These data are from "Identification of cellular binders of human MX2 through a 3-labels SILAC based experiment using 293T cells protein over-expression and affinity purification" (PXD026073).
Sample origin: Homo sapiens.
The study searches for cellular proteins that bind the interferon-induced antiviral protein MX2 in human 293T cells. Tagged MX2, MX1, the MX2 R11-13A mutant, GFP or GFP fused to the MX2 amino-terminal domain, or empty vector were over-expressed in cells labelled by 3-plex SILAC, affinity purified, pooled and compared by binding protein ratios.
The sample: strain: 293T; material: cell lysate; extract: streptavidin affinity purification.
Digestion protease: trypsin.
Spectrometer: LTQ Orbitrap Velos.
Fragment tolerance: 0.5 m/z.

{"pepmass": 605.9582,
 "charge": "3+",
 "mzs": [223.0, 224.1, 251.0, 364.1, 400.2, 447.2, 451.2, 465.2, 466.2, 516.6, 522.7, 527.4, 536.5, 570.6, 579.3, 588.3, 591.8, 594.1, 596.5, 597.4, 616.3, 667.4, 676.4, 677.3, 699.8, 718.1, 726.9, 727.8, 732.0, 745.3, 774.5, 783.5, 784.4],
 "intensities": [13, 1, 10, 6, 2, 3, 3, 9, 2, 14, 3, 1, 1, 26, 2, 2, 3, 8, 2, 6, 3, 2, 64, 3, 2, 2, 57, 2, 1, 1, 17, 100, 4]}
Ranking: {"SYLTPVR(+10)DEESESQR(+10)": 0.90}
Modified residues: a heavy SILAC label on R7 and a heavy SILAC label on R15; Formula: C62[13C]12H118N14[15N]8O30; Calculated monoisotopic mass: 1814.8550 Da; Bonds covered: 4 of 14; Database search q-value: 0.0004
Fragment matches:
m/z 223.0: a2+
m/z 251.0: b2+
m/z 364.1: b3+
m/z 447.2: b4-H2O+
m/z 451.2: y11+++
m/z 465.2: b4+
m/z 466.2: b4+ isotope
m/z 516.6: y13-H2O+++
m/z 522.7: y13+++
m/z 591.8: b10-H2O++
m/z 616.3: y5+
m/z 676.4: y11++
m/z 699.8: b12-H2O++
m/z 726.9: y12++
m/z 774.5: y13-H2O++
m/z 783.5: y13++